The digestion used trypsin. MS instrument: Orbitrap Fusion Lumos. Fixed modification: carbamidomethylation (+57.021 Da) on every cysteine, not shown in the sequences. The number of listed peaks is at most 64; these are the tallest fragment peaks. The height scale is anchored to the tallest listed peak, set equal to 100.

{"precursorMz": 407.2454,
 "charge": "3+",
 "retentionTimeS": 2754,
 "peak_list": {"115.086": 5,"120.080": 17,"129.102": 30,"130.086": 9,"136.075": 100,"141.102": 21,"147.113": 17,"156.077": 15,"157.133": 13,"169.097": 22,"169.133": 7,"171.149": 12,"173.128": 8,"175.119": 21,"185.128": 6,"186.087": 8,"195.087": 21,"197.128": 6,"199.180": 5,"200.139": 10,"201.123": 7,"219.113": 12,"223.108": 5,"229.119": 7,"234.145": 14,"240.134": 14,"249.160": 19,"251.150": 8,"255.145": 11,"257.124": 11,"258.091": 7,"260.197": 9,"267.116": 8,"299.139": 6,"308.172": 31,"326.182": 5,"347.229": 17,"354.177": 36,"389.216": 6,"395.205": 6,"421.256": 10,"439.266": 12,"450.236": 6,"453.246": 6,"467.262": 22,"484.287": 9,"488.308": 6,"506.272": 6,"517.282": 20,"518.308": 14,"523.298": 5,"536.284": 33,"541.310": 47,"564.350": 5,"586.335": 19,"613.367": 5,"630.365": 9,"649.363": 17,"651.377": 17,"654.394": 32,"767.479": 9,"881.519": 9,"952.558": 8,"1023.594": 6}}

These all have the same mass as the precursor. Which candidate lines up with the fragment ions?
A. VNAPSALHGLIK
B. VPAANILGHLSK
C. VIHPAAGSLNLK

B - VPAANILGHLSK. Matching b and y ions: 2 for A, 12 for B and 3 for C.

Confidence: 99%
Fragment annotation:
y1-H2O+ 129.10
y1-NH3+ 130.09
y1+ 147.11
a2+ 169.13
b2+ 197.13
y2+ 234.15
internal PAA 240.13
internal AAN 257.12
internal LGH 308.17
y3+ 347.23
internal PAAN 354.18
internal GHLS 395.21
internal ILGH 421.26
b5+ 453.25
y4-NH3+ 467.26
y4+ 484.29
y5-H2O+ 523.30
y5+ 541.31
y6+ 654.39
y7+ 767.48
y8+ 881.52
y9+ 952.56
y10+ 1023.59